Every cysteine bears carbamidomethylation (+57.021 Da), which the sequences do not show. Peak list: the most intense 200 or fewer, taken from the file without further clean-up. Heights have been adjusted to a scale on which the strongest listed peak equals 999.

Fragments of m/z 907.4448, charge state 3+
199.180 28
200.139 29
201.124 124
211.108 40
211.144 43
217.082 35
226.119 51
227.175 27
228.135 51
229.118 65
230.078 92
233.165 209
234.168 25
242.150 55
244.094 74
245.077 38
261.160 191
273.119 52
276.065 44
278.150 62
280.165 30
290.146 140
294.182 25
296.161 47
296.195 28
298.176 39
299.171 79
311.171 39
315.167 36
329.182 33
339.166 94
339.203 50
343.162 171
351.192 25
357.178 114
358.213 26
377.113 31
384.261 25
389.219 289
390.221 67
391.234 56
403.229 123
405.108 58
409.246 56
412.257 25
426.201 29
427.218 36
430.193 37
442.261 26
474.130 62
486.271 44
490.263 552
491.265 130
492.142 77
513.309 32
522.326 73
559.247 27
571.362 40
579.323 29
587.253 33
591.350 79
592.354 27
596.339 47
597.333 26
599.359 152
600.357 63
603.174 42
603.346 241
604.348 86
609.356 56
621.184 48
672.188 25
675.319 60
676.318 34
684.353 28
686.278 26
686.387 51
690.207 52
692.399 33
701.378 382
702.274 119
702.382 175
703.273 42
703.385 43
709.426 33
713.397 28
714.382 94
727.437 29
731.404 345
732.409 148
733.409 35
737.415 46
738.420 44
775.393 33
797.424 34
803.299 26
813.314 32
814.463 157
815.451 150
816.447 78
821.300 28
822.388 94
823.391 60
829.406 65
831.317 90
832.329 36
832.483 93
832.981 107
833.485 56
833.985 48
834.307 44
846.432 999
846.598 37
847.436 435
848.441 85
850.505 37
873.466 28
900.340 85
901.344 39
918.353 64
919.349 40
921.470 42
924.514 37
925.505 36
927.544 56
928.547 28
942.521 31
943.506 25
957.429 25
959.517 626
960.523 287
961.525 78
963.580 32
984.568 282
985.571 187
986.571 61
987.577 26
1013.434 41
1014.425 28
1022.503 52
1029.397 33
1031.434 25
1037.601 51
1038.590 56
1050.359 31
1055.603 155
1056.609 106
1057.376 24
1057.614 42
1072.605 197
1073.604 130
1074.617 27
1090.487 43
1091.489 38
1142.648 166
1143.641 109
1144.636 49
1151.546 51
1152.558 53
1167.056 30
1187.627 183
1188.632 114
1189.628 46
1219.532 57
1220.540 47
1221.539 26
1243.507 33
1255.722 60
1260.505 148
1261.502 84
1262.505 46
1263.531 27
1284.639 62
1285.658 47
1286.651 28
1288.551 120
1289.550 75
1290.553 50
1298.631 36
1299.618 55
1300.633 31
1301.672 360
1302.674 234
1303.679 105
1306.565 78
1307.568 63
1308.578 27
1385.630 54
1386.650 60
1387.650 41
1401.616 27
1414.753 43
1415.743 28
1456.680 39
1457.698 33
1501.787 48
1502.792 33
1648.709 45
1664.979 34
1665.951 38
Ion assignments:
290.146 → y2 +DR
403.229 → y3 +I
490.263 → y4 +S
603.346 → y5 +I
731.404 → y6 +Q
846.432 → y7 +D
959.517 → y8 +I
1072.605 → y9 +L
1187.627 → y10 +D
1301.672 → y11 +N
1414.753 → y12 +I
1501.787 → y13 +S
261.160 → b2 +FL
389.219 → b3 +Q
486.271 → b4 +P
599.359 → b5 +I
686.387 → b6 +S
1090.487 → b9 +ECD
1219.532 → b10 +E
1306.565 → b11 +S
1648.709 → b14 +IND
273.119 → y2-17
713.397 → y6-18
714.382 → y6-17
829.406 → y7-17
1284.639 → y11-17
797.424 → b7-18
1288.551 → b11-18
233.165 → a2
571.362 → a5
199.180 → LI-28 internal
200.139 → IN-28 internal
201.124 → IS internal
211.144 → PI internal
217.082 → SE internal
226.119 → QP internal
227.175 → LI internal
228.135 → IN internal
229.118 → DL internal
230.078 → ND internal
242.150 → LQ internal
244.094 → DQ internal
245.077 → DE internal
276.065 → CD internal
280.165 → PIS-18 internal
298.176 → PIS internal
311.171 → QIS-18 internal
315.167 → SIN internal
329.182 → QIS internal
339.203 → LQP internal
343.162 → IND internal
357.178 → IDQ internal
377.113 → SEC internal
405.108 → ECD internal
427.218 → PISE internal
430.193 → SIND internal
492.142 → SECD internal
587.253 → PISEC internal
702.274 → PISECD internal
234.168 → a2+i
390.221 → b3+i
491.265 → y4+i
600.357 → b5+i
604.348 → y5+i
703.273 → PISECD internal+i
732.409 → y6+i
733.409 → y6+2i
847.436 → y7+i
848.441 → y7+2i
960.523 → y8+i
961.525 → y8+2i
1073.604 → y9+i
1074.617 → y9+2i
1091.489 → b9+i
1188.632 → y10+i
1189.628 → y10+2i
1220.540 → b10+i
1221.539 → b10+2i
1289.550 → b11-18+i
1290.553 → b11-18+2i
1302.674 → y11+i
1303.679 → y11+2i
1307.568 → b11+i
1308.578 → b11+2i
1502.792 → y13+i
Suggested sequence: FLQPISECDESINDLIDQISIDR
Probability: 0.99
Modified residues: only the fixed ones; Chemical formula: C116H186N30O43S; Precursor mass error: +4.2 ppm; Share of listed intensity explained: 60%; Bond coverage: 18 of 22; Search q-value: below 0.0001; Observed mass: 2719.313 Da; Residues the ladder does not order: F1-L2, E7-D9, D22-R23
Likely co-fragmented peptide: LANITTINTLPPTLLSAGILPQMVAR/3 at m/z 906.86, with b3 299.171, b4 412.257, y6 701.378, b7 727.437, y7 814.463, y8 927.544, b9 942.521, y9 984.568, b10 1055.603, y12 1255.722

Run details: The protein sample was treated with trypsin for digestion. Fragmentation was carried out by HCD.